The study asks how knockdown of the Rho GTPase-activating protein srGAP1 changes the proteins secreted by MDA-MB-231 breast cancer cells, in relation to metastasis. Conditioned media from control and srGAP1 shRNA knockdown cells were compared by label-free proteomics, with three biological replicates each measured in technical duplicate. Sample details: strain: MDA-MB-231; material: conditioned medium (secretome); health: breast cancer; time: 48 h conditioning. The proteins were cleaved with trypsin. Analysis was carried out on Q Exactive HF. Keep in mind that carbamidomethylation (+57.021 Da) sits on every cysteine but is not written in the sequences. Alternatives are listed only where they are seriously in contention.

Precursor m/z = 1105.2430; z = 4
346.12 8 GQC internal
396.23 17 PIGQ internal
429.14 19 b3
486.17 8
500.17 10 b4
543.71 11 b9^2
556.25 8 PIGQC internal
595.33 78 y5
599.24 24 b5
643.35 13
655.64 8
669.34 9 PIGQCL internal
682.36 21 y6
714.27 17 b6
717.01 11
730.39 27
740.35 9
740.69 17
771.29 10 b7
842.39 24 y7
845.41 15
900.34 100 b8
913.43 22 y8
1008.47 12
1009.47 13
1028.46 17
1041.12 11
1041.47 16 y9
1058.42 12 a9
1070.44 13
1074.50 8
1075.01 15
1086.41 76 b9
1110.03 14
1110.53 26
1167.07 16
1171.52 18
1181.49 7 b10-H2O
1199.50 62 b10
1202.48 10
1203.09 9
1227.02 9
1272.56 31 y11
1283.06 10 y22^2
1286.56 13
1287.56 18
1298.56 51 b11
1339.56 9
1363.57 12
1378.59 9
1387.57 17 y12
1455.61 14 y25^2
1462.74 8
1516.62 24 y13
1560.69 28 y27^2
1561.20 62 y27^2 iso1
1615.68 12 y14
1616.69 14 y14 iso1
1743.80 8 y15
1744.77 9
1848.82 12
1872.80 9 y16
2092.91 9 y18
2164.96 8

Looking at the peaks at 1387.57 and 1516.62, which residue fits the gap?
The match is glutamate (E): gap 129.05, residue mass 129.04.

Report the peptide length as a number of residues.
It contains 38 residues.

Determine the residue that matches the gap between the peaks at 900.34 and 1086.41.
Gap 186.07: tryptophan (W), residue mass 186.08.

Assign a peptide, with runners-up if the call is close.
MHCAVDGEWLVPIGQCLCQAGYEKVEDACQACSPGFFK
Estimated probability: 99%
Close rivals: none

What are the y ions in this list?
y5, y6, y7, y8, y9, y11, y12, y13, y14, y15, y16, y18, y22, y25 and y27.

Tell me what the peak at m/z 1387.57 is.
The identity of the m/z 1387.57 peak is y12: the last 12 residues (DACQACSPGFFK), charge 1+.

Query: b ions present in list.
b3, b4, b5, b6, b7, b8, b9, b10 and b11.

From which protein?
Ephrin type-A receptor 2 (EPHA2, P29317), residues 245 to 282.